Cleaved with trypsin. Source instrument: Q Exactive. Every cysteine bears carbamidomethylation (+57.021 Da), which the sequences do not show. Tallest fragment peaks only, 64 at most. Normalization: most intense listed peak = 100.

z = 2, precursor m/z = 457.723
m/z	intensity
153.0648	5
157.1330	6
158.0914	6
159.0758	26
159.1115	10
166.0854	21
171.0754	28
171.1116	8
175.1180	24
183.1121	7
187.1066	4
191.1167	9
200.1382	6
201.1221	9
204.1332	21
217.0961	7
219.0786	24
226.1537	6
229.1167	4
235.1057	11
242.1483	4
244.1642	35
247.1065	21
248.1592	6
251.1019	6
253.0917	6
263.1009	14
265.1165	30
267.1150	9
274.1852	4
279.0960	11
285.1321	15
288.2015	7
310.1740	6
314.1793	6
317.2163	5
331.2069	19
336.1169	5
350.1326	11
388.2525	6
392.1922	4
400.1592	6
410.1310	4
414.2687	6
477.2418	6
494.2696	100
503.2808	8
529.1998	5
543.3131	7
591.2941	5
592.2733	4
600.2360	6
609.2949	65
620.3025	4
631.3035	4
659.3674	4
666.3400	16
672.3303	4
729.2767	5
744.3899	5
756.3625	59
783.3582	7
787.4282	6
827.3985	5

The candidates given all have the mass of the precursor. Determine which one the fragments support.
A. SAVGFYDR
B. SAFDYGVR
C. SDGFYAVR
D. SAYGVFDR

Candidate B. Ion types: b and y; matched: 4 for A, 8 for B, 3 for C and 4 for D.

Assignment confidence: very high, 99%
Fragment matches:
y4	494.2696
y5	609.2949
y6	756.3625
b2	159.0758
y1	175.1180
y3	331.2069
FD internal	263.1009
DY internal	279.0960
FD-CO internal	235.1057
y1-NH3	158.0914
y4-NH3	477.2418
DY-CO internal	251.1019
y3-NH3	314.1793
y7	827.3985
DYG internal	336.1169
y2	274.1852
y5-NH3	592.2733